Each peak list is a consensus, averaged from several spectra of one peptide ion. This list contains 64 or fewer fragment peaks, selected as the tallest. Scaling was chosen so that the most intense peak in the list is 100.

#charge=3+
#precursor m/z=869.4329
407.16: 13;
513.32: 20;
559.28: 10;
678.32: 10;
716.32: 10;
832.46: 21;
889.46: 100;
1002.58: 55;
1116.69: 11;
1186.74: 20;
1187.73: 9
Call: FMQEAVPEGTGAMAAIIGLDDASIAK [60%]; another sequence or form [40%]
Assigned peaks: 832.46 y8 | 889.46 y9 | 1002.58 y10 | 1186.74 y12 | 407.16 b3 | 678.32 a6 | 1187.73 y12 isotope

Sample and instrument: Species: Escherichia coli. Fragmented by HCD. Fragment tolerance: 0.5 m/z.